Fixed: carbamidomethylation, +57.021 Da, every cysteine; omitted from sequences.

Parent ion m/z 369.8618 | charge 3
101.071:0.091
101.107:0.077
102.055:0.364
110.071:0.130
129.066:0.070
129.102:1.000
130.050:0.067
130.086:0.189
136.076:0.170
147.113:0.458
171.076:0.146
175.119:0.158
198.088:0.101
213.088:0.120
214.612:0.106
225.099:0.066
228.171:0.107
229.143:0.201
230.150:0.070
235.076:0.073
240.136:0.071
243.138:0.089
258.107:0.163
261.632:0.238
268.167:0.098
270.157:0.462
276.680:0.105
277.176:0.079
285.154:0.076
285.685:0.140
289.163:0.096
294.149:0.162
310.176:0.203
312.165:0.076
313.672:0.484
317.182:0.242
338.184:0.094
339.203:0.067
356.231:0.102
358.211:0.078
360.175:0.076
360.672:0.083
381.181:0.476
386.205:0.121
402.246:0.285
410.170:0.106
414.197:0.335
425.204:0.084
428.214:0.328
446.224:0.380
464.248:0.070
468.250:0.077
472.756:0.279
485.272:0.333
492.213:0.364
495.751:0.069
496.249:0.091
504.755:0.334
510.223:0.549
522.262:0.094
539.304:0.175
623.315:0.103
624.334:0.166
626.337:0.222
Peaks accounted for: 147.113 is y1 +K | 294.149 is y2 +M[Oxidation] | 381.181 is y3 +S | 510.223 is y4 +E | 504.755 is y8 2+ | 228.171 is b2 +VK | 356.231 is b3 +Q | 485.272 is b4 +E | 243.138 is b4 2+ | 129.102 is y1-H2O | 130.086 is y1-NH3 | 230.150 is y2-CH4SO | 317.182 is y3-CH4SO | 446.224 is y4-CH4SO | 492.213 is y4-H2O | 472.756 is y8-CH4SO 2+ | 495.751 is y8-H2O 2+ | 339.203 is b3-NH3 | 468.250 is b4-NH3 | 386.205 is internal KQE | 101.071 is Imm-Q | 101.107 is Imm-K | 102.055 is Imm-E
Leading candidate: VKQELESM[Oxidation]K
Estimated probability: 99%
PTMs: oxidation on M8
Elemental formula: C46H82N12O17S
Precursor error: -0.5 ppm
Intensity explained: 50%
Backbone bonds with an ion: 8 of 8
Protein: ELKS/Rab6-interacting/CAST family member 1 (ERC1, Q8IUD2)
Stretches of unproven order: none

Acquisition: Species sampled: Homo sapiens. Digested with trypsin. For these spectra the fragmentation method was HCD.